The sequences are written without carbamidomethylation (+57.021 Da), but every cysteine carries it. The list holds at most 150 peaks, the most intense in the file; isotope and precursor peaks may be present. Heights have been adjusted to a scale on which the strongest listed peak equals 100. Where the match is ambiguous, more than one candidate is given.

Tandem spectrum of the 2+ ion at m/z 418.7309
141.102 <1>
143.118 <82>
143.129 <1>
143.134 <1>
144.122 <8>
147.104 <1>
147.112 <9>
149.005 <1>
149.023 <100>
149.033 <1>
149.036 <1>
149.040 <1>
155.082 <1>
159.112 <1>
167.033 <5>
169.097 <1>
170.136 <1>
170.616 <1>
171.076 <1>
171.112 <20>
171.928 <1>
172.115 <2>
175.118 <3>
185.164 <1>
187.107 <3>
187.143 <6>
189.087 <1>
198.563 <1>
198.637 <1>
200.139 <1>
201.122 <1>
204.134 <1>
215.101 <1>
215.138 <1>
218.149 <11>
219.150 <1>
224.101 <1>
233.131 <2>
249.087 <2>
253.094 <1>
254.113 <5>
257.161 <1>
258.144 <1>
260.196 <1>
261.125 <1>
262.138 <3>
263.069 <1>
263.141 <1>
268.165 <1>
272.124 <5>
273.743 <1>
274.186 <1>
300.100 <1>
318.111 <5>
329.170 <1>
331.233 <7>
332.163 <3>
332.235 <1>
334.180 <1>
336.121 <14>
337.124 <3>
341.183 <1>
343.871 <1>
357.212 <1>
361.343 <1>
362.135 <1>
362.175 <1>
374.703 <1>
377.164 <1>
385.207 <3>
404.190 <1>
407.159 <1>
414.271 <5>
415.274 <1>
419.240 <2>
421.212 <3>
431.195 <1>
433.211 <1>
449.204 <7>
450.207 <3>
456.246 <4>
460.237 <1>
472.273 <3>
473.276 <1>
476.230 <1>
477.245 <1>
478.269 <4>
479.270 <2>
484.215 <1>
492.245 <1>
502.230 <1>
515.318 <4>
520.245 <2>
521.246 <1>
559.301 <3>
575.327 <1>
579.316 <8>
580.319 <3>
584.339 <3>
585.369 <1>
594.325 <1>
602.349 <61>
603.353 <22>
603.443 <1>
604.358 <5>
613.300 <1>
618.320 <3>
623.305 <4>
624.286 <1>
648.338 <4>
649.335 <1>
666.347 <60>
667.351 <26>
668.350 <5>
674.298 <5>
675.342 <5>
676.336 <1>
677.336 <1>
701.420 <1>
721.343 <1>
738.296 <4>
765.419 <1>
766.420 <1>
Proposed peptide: AVSTM[+15.9949]IAK
ID confidence: confident, 99%
PTMs: oxidation on M5
Molecular formula: C35H65N9O12S
Protein match: AMP nucleosidase (B9G79_12580, A0A1Z3NA88)
Position in protein: 139-146
Species: Bdellovibrio bacteriovorus
Precursor neutral mass: 835.447 Da
What each peak is: {"143.118": "a2", "144.122": "a2+i", "147.112": "y1", "159.112": "internal VS-CO", "169.097": "internal VS-H2O", "171.076": "internal ST-H2O", "171.112": "b2", "172.115": "b2+i", "187.107": "internal VS", "189.087": "internal ST", "200.139": "y2-H2O", "201.122": "y2-NH3", "218.149": "y2", "233.131": "internal M[+15.9949]I-CO", "249.087": "internal TM[+15.9949]", "258.144": "b3", "261.125": "internal M[+15.9949]I", "318.111": "internal STM[+15.9949]-H2O", "331.233": "y3", "332.163": "internal M[+15.9949]IA", "332.235": "y3+i", "336.121": "internal STM[+15.9949]", "337.124": "internal STM[+15.9949]+i", "341.183": "b4-H2O", "362.175": "internal TM[+15.9949]I", "414.271": "y4-CH4SO", "415.274": "y4-CH4SO+i", "433.211": "internal TM[+15.9949]IA", "449.204": "internal STM[+15.9949]I", "450.207": "internal STM[+15.9949]I+i", "478.269": "y4", "479.270": "y4+i", "515.318": "y5-CH4SO", "579.316": "y5", "580.319": "y5+i", "602.349": "y6-CH4SO", "603.353": "y6-CH4SO+i", "604.358": "y6-CH4SO+2i", "648.338": "y6-H2O", "649.335": "y6-H2O+i", "666.347": "y6", "667.351": "y6+i", "668.350": "y6+2i", "701.420": "y7-CH4SO", "765.419": "y7", "766.420": "y7+i"}

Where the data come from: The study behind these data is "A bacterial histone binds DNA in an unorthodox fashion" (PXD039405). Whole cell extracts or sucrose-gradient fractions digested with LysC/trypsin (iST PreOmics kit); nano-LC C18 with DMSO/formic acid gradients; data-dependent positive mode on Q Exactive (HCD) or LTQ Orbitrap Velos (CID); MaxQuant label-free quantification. The sample: organism: Bdellovibrio bacteriovorus; material: cells; extract: whole cell extract; method: Q Exactive, HCD, 120 min gradient. Proteolysis was carried out with trypsin. The experiment used HCD for fragmentation.